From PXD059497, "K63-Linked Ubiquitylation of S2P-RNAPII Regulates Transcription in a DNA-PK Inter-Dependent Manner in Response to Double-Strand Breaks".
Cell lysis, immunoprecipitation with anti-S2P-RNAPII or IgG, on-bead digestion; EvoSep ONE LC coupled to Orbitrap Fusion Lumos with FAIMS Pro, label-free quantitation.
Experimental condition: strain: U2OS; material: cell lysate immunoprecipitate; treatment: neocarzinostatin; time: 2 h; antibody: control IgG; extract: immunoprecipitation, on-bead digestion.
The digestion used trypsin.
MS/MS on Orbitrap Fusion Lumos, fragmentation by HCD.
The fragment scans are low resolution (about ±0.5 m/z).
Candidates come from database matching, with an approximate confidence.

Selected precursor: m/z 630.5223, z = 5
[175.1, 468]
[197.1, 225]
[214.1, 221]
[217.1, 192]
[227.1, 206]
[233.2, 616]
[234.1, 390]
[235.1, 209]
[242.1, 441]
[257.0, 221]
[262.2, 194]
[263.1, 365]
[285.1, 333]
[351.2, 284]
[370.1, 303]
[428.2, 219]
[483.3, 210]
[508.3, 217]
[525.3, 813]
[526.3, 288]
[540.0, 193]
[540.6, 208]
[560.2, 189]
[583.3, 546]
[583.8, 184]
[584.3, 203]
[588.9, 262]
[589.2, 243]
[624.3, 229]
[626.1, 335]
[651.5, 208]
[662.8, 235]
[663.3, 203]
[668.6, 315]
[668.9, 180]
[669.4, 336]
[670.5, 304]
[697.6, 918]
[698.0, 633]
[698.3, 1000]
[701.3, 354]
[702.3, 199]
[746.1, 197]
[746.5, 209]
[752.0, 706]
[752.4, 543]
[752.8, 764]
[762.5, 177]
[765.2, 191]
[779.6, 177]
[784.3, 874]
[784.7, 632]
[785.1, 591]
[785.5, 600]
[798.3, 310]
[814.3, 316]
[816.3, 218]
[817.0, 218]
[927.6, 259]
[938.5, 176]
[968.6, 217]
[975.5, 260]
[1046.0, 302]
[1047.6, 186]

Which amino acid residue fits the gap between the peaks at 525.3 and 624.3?
The step is 99.0; valine (V) has residue mass 99.1 and matches it.

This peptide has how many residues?
Residue count: 28.

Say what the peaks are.
y1 +R 175.1 | y3 +PR 428.2 | y4 +P 525.3 | y4^2 263.1 | y5 +V 624.3 | y10^2 560.2 | y15^3 540.0 | y17^2 +EE 938.5 | y17^3 626.1 | y18^3 +Q 668.9 | y19^2 +S 1046.0 | y19^3 697.6 | y20^3 +Y 752.0 | y21^3 +P 784.7 | b2 +LK 242.1 | b4 +QL 483.3 | b6 +SV 669.4 | b7 +E 798.3 | y4-NH3 508.3 | b6-H2O 651.5 | a2 214.1 | y4 iso1 526.3

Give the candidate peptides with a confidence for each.
LKQLSVEPYSQEEAERAAGMGSYVPPRR
How sure: 0.99

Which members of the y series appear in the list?
y1, y3, y4, y5, y10, y15, y17, y18, y19, y20 and y21.